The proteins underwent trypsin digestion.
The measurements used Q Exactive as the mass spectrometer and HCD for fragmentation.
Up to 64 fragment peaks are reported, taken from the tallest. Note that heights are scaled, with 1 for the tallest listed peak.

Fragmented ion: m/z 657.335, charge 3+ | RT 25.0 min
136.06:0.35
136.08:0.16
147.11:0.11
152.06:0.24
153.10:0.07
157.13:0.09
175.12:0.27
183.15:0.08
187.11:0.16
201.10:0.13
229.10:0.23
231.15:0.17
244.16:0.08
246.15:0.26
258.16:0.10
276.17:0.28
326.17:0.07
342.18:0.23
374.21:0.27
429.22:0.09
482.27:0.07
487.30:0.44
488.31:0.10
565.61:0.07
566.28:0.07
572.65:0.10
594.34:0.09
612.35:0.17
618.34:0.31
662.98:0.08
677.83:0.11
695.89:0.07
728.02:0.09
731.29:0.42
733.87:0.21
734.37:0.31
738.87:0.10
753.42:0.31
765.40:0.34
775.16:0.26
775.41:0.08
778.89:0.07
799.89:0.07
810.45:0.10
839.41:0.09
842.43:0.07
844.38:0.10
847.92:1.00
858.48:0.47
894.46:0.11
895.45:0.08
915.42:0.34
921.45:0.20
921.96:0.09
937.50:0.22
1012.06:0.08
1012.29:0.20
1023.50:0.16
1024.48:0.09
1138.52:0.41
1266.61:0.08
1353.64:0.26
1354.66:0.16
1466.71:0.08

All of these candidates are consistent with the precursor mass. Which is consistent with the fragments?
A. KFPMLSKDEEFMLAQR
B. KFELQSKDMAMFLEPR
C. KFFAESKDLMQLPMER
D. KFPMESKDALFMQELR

A, namely KFPMLSKDEEFMLAQR. How many b and y ions match? 15 for A, 4 for B, 5 for C and 6 for D.

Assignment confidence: 99%
Peak annotations:
- 175.12: y1
- 258.16: b2-18
- 276.17: b2
- 342.18: int PML
- 374.21: y3
- 429.22: int PMLS
- 487.30: y4
- 565.61: y14(3+)
- 618.34: y5
- 733.87: y12(2+)
- 734.37: y12(2+) iso1
- 765.40: y6
- 839.41: y14-17(2+)
- 847.92: y14(2+)
- 894.46: y7
- 921.45: y15(2+)
- 1023.50: y8
- 1138.52: y9
- 1266.61: y10
- 1353.64: y11
- 1466.71: y12